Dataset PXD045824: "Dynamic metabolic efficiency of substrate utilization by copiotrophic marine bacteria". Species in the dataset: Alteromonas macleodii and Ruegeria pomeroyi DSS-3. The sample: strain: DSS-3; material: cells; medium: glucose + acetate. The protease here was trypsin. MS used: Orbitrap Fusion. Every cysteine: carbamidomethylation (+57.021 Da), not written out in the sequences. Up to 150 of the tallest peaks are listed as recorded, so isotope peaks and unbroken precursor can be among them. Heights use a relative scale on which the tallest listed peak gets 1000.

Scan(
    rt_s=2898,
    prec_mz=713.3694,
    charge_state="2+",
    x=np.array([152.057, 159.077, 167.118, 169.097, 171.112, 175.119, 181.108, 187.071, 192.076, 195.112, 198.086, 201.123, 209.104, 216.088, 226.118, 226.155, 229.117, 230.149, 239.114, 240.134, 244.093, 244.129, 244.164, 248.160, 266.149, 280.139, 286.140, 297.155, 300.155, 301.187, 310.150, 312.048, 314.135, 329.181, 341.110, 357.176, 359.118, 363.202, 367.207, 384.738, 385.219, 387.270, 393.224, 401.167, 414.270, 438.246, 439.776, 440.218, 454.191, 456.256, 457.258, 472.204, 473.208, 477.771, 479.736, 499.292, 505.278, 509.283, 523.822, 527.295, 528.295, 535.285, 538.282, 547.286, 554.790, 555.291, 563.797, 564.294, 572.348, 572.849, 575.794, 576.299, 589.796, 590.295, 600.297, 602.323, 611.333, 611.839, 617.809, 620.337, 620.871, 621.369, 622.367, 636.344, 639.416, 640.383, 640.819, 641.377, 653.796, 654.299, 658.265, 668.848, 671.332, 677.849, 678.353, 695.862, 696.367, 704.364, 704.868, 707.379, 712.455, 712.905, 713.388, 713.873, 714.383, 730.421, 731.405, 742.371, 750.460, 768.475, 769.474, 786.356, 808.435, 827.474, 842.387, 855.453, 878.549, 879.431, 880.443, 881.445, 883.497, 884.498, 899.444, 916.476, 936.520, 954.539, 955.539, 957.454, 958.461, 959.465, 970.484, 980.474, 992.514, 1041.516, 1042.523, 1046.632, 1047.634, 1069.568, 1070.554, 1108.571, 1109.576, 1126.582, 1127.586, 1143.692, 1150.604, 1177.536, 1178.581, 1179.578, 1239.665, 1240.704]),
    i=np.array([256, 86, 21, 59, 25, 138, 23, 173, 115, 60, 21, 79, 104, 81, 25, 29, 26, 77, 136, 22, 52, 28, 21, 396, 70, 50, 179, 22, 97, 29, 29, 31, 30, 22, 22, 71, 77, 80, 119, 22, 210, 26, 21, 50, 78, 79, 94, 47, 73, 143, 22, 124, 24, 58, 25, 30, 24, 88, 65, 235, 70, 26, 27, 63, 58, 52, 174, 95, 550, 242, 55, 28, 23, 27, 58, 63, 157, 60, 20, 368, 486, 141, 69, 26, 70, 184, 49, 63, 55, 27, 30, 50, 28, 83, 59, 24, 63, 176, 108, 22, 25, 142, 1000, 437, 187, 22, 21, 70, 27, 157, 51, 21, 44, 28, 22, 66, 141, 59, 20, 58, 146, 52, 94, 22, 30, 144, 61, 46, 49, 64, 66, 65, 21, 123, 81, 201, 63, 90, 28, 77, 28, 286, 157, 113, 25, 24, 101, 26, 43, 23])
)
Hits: {"ADLGDADKIAAHTK": "99%"}
Modified residues: none
Formula: C60H100N18O22
Error: -1.2 ppm
Matched intensity: 50%
Bond coverage: 12 of 13
From protein: Propionyl-CoA carboxylase beta chain (pccB, Q5LUG0)
Species: Ruegeria pomeroyi
Fragment matches: 248.160 (y2), 620.337 (y12^2), 1126.582 (y11), 527.295 (y5), 385.219 (y3), 640.383 (y6), 286.140 (internal DLG), 704.364 (precursor-H2O^2), 563.797 (y11^2), 187.071 (b2), 768.475 (y7), 611.333 (y12-H2O^2), 1127.586 (y11+i), 883.497 (y8), 954.539 (y9), 456.256 (y4), 239.114 (internal HT), 472.204 (b5), 1041.516 (b11), 367.207 (y3-H2O), 704.868 (precursor-H2O^2+i), 209.104 (internal AH), 1178.581 (b12), 300.155 (b3), 564.294 (y11^2+i), 899.444 (b9), 1069.568 (y10), 509.283 (y5-H2O), 159.077 (a2), 677.849 (y13^2), 1042.523 (b11+i), 438.246 (y4-H2O), 201.123 (internal DL-CO), 1108.571 (y11-H2O), 230.149 (y2-H2O), 359.118 (internal GDAD), 454.191 (b5-H2O), 357.176 (b4), 528.295 (y5+i), 970.484 (b10), 955.539 (y9+i), 611.839 (y12-H2O^2+i), 678.353 (y13^2+i), 477.771 (y9^2), 554.790 (y11-H2O^2), 881.445 (b9-H2O), 244.093 (internal GDA), 884.498 (y8+i), 555.291 (y11-H2O^2+i), 769.474 (y7+i), 280.139 (internal AAH), 401.167 (internal DLGD), 668.848 (y13-H2O^2), 1239.665 (y12), 936.520 (y9-H2O), 658.265 (b7), 310.150 (internal AHT), 244.129 (internal DK), 1109.576 (y11-H2O+i), 750.460 (y7-H2O), 590.295 (b12^2+i), 229.117 (internal DL), 535.285 (y10^2), 1179.578 (b12+i), 171.112 (internal LG), 473.208 (b5+i), 181.108 (internal AH-CO), 589.796 (b12^2), 457.258 (y4+i), 384.738 (y7^2), 329.181 (a4), 786.356 (b8), 393.224 (internal IAAH)
Probable second peptide in the scan: VSPPPAPAAPKPAVK/2 at m/z 713.92, with 414.270 (y4), 639.416 (y6), 878.549 (y9), 1046.632 (y11), 1143.692 (y12)